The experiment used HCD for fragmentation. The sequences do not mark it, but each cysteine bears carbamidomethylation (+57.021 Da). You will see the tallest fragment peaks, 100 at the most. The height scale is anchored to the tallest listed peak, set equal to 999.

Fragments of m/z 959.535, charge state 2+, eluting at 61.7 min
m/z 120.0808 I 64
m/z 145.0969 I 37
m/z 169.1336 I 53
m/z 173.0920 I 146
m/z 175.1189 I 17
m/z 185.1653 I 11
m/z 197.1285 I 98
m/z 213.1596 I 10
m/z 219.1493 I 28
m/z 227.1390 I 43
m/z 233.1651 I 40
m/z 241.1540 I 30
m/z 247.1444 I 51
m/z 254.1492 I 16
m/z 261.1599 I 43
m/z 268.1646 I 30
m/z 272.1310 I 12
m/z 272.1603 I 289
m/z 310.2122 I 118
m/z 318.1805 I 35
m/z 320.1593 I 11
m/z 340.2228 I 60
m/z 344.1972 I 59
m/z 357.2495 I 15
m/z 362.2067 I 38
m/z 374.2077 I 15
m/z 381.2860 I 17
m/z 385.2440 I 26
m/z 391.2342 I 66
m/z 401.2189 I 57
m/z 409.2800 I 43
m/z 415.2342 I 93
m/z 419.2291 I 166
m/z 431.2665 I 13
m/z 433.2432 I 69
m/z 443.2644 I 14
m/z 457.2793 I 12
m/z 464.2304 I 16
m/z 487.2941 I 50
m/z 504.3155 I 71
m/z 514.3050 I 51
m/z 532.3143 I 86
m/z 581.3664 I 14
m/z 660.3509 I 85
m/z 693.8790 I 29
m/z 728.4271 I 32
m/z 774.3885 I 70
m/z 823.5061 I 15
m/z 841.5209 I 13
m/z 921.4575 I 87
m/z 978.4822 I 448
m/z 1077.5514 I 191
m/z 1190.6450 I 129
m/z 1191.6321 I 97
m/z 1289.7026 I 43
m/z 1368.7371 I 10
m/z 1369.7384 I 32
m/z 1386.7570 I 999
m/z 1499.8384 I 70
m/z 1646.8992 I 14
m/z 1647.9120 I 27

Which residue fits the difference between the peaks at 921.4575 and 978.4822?
The gap equals 57.0247 and corresponds to glycine (G), which has a residue mass of 57.0215.

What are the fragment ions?
175.1189 y1, 464.2304 y4, 660.3509 y6, 774.3885 y7, 921.4575 y8, 978.4822 y9, 1077.5514 y10, 1190.6450 y11, 1289.7026 y12, 1386.7570 y13, 693.8790 y13++, 1499.8384 y14, 1646.8992 y15, 173.0920 b2, 272.1603 b3, 419.2291 b4, 532.3143 b5, 728.4271 b7, 841.5209 b8, 1368.7371 y13-H2O, 1369.7384 y13-NH3, 254.1492 b3-H2O, 401.2189 b4-H2O, 514.3050 b5-H2O, 823.5061 b8-H2O, 145.0969 a2, 391.2342 a4, 504.3155 a5, 169.1336 int. PV-CO, 185.1653 int. VL-CO, 197.1285 int. PV, 213.1596 int. VL, 219.1493 int. VF-CO, 233.1651 int. FL-CO, 247.1444 int. VF, 261.1599 int. FL, 310.2122 int. LPV, 318.1805 int. AVF, 409.2800 int. PVLV, 431.2665 int. AVFL, 457.2793 int. VFLP, 120.0808 imm(F), 1647.9120 y15 isotope

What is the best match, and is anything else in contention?
TAVFLPVLVGFNPVSMAR
Match confidence: 0.99

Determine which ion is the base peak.
m/z 1386.7570 is labelled y13, which refers to the last 13 residues (PVLVGFNPVSMAR), charge 1+.